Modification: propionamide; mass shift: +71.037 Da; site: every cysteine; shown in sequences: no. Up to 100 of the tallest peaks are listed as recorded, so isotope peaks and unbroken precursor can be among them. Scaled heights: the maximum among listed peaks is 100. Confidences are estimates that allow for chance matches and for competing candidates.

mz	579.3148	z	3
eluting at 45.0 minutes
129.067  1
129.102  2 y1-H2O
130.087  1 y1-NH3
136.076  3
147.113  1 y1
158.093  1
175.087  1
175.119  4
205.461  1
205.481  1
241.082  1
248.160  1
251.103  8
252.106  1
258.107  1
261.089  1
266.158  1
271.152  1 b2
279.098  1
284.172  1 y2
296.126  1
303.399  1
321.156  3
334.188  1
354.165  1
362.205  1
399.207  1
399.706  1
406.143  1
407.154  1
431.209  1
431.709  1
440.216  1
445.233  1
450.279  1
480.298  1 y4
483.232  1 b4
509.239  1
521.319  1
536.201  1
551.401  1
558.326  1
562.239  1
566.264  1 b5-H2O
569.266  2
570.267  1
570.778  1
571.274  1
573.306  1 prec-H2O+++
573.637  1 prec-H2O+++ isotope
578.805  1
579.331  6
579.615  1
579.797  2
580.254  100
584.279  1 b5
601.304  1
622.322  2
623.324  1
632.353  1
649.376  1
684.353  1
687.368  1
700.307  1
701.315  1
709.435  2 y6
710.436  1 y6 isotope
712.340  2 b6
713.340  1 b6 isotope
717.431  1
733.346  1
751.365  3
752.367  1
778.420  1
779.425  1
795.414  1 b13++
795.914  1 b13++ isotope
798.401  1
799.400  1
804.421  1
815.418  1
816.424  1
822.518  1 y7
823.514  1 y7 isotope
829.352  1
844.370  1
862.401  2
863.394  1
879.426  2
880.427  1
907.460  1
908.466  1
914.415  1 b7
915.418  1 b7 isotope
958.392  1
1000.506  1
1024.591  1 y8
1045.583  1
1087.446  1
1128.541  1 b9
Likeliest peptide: RNPDTQW[+15.9949]ITKPVHK
Assignment confidence: probable
Modified residues: oxidation on W7
Chemical formula: C77H122N24O22
Precursor error: +3.5 ppm
Backbone bonds with an ion: 10 of 13
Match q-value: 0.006
Protein match: Large ribosomal subunit protein eL15 (RPL15, P61313)
Organism: Homo sapiens

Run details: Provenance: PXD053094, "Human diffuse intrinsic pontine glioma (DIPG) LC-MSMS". Biological source: Homo sapiens. Experimental condition: material: anti-Flag immunoprecipitate from whole-cell lysate; extract: Flag affinity pull-down, SDS-PAGE gel bands. enzyme=trypsin. Fragmentation: HCD; instrument: Q Exactive HF.